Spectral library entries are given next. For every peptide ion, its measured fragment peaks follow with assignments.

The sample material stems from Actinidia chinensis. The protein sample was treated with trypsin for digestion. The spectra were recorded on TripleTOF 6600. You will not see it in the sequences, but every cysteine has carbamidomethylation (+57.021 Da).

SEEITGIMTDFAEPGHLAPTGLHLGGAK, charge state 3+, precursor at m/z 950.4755
120.08	4	Imm-F
136.08	6	?
159.10	4	?
171.08	4	?
189.09	27	a2
197.13	4	?
215.13	6	?
217.08	57	b2
218.15	6	y2
229.10	4	?
231.09	4	?
328.11	6	b3-H2O
332.19	6	y4
346.12	100	b3
348.12	8	?
361.24	6	?
385.20	6	?
401.20	6	EITG internal
403.15	6	?
431.22	6	a4
459.21	14	b4
476.26	18	PGHLA internal
486.30	6	?
504.24	8	?
515.25	6	?
560.26	15	b5
590.32	10	?
599.28	11	b6-H2O
617.28	22	b6
712.36	14	b7-H2O
713.40	10	y15++
713.90	12	?
730.36	22	b7
777.94	10	y16++
804.44	10	y17-H2O++
861.41	8	b8
880.41	8	?
886.98	12	y18++
944.99	12	?
995.01	16	y20++
1021.57	18	y11
1051.51	8	y21-H2O++
1089.49	10	?
1117.57	20	?
1134.64	18	y12
1170.53	12	?
1196.61	68	?
1252.67	10	y25++
1272.73	6	?
1317.69	7	?
1338.11	2	?
1338.19	2	?
1340.63	6	?
1368.67	4	?
1381.66	4	?
1414.73	2	?
1414.81	2	?
1425.79	62	y15
1488.70	2	?
2120.07	62	y21
2290.16	52	y23
2391.21	65	y24
2505.28	16	?
2633.34	11	y26
Est. probability: 99%

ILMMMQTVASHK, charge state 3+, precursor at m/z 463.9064
111.12	3	?
120.08	7	?
129.10	3	y1-H2O
136.07	4	?
187.09	3	?
199.18	24	a2
201.12	3	TV internal
209.03	3	?
217.14	4	?
227.17	15	b2
245.14	4	?
245.86	4	?
263.09	4	?
298.07	4	?
343.02	6	?
371.20	6	y3
382.02	15	?
389.72	6	?
417.87	6	?
422.97	7	?
442.24	11	y4
445.92	6	?
447.12	6	?
516.75	15	y9++
536.30	5	?
541.31	12	y5
573.27	6	y10-H2O++
582.27	100	y10++
638.81	38	y11++
642.36	13	y6
659.37	3	?
734.30	3	?
749.40	3	?
752.41	4	y7-H2O
753.39	3	y7-NH3
770.43	4	?
798.52	3	?
802.23	1	?
802.28	1	?
849.40	6	b7
883.42	1	?
883.47	1	?
884.41	1	?
884.45	3	?
901.46	22	y8
1032.49	3	y9
1079.60	1	?
1318.52	3	?
1406.49	1	?
Est. probability: 99%